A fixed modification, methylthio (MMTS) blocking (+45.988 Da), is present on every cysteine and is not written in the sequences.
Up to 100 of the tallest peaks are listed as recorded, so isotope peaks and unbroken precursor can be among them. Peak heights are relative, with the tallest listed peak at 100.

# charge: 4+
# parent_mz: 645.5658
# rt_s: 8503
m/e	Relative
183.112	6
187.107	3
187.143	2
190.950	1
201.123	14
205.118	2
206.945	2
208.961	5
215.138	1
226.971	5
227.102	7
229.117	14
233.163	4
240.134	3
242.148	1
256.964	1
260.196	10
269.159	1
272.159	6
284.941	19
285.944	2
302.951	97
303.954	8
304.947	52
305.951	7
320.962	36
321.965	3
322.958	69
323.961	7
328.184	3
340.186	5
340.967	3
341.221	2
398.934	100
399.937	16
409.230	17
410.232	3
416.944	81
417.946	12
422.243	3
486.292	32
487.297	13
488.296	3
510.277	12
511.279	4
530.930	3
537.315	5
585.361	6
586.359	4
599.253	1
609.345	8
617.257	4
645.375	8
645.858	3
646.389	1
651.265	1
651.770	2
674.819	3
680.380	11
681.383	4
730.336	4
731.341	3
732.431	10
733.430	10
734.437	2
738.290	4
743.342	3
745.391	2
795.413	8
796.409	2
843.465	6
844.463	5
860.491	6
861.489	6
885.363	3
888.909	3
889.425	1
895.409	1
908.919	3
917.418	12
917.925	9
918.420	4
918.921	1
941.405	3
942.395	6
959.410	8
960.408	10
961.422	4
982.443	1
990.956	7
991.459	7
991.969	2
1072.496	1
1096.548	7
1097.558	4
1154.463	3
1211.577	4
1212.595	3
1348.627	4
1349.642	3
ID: LDVTGLFGGSFHHDGPFDAVTPHR
Match confidence: near certain
Lower-ranked matches: none found
Mods: none; Error: -0.5 ppm; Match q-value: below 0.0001; Protein's organism: Saccharomyces cerevisiae
Annotation:
409.230: y3
229.117: b2
201.123: a2
917.418: y17++
510.277: y4
680.380: y6
917.925: y17++ isotope
795.413: y7
609.345: y5
1096.548: y10
991.459: y18++ isotope
990.956: y18++
511.279: y4 isotope
1211.577: y11
1348.627: y12
1097.558: y10 isotope
918.420: y17++ 2nd isotope
681.383: y6 isotope
410.232: y3 isotope
888.909: y16++
1349.642: y12 isotope
328.184: b3
674.819: y12++
908.919: y17-NH3++
743.342: y13++
796.409: y7 isotope
991.969: y18++ 2nd isotope
205.118: y3++
982.443: y18-NH3++
918.921: y17++ 3rd isotope

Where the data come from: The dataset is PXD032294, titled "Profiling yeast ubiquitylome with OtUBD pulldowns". Source species: Saccharomyces cerevisiae. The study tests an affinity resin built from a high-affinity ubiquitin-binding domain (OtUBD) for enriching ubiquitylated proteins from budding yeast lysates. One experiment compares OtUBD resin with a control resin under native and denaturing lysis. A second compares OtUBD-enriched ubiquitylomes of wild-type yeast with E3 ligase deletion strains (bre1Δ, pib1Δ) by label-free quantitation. Sample conditions: material: whole cell lysate, affinity pulldown eluate; medium: YPD; time: mid-exponential phase. Peptides were generated by digestion with trypsin. Instrument for these spectra: Q Exactive.